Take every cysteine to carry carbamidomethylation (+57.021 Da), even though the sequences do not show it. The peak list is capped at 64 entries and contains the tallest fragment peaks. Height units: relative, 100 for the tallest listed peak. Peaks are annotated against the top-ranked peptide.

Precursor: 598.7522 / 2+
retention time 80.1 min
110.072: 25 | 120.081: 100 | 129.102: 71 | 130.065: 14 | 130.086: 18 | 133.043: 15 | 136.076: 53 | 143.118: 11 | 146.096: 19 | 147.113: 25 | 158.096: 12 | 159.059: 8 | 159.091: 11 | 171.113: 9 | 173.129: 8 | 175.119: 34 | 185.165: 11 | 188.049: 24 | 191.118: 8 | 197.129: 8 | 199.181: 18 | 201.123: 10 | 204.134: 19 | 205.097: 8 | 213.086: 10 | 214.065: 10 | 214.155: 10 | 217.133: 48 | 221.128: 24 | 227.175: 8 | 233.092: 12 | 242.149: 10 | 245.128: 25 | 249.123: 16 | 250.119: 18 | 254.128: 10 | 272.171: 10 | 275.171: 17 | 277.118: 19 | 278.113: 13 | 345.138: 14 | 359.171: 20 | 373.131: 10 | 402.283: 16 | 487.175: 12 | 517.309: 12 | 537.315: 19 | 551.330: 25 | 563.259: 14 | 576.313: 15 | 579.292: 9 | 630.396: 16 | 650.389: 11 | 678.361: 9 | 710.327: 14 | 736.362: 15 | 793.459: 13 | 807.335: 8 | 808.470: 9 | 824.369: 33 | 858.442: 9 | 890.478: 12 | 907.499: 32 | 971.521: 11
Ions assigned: y1 +K (147.113), y2 +G (204.134), y3 +A (275.171), y5 +CQ (563.259), y6 +F (710.327), y7 +N (824.369), b2 +(+26)-CW (373.131), b3 +N (487.175), y1-H2O (129.102), y1-NH3 (130.086), a1 (159.059), a2 (345.138), immonium F (120.081), immonium C(cam) (133.043), immonium W (159.091)
Peptide: (+26)-CWNFCQAGK 90%
Modifications: an acetaldehyde adduct on the N-terminus | Precursor error: -0.4 ppm | Share of listed intensity explained: 33% | Bond coverage: 6 of 8 | Protein: Endothelin-1 (EDN1, P05305) | Residues whose order the peaks leave open: C1-W2, C5-Q6

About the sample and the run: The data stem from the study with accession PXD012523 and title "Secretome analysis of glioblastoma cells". The sample was prepared from Homo sapiens. Proteolytic enzyme: trypsin. How were the spectra acquired? On Q Exactive, using HCD.